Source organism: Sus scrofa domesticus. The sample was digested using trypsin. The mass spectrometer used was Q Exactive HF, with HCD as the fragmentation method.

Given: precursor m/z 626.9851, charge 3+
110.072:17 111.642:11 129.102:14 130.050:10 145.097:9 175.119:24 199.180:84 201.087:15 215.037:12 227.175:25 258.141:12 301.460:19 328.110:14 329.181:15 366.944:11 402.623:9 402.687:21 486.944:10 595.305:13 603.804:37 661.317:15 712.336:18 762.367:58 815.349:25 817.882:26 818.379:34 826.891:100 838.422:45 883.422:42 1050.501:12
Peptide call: LLETTDRPDGHQNNLR
ID confidence: 0.99
Alternatives: none
Monoisotopic mass: 1877.9344 Da
Precursor error: -0.5 ppm
Intensity explained: 70%
Backbone bonds with an ion: 8 of 15
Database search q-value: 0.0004
Identified fragments: imm(H) (110.07); y1 (175.12); a2 (199.18); b2 (227.18); y10-NH3(2+) (595.31); y10(2+) (603.80); y11(2+) (661.32); y13(2+) (762.37); y14-H2O(2+) (817.88); y14-NH3(2+) (818.38); y14(2+) (826.89); y7 (838.42); y15(2+) (883.42); y9 (1050.50)